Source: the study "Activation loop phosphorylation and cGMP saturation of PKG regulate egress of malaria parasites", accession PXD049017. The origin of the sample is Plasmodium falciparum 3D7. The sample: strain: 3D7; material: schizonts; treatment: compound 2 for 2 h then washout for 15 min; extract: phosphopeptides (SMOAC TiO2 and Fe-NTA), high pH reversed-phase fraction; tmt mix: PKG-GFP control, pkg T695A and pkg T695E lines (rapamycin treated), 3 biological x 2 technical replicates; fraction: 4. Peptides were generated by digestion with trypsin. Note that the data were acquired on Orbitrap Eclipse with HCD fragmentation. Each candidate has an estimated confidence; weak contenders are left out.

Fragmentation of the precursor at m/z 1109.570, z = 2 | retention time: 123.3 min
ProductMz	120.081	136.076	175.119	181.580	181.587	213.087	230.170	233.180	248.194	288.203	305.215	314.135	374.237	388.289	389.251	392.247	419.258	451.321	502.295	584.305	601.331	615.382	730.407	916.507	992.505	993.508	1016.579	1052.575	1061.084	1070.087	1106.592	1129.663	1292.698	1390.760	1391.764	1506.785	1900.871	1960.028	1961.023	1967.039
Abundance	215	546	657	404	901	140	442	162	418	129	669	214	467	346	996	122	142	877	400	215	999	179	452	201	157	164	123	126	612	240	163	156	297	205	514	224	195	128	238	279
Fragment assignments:
175.119,y1 +R
288.203,y2 +L
389.251,y3 +T
601.331,y5 +PD
992.505,y8 +YVE
1390.760,y12
584.305,y5-NH3
502.295,b2-H3PO4
615.382,b3-H3PO4
730.407,b4-H3PO4
916.507,b6-H3PO4
314.135,internal PDT
136.076,imm Y
305.215,whole tag
993.508,y8 M+1
Candidates, best first:
1. (+304.21)-S(+79.97)QIDVSVIYVEPDTLR [0.99]
Modified residues: a TMTpro tag on the N-terminus and phosphorylation on S1; Chemical formula: C89[13C]7H158N21[15N]2O34P; Explained intensity: 44%; Bond coverage: 6 of 15; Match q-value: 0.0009; Source protein: 40S ribosomal protein S17, putative (PF3D7_1242700, Q8I502); Order not shown by the fragments: S1-D4, V5-I8, Y9-E11, P12-D13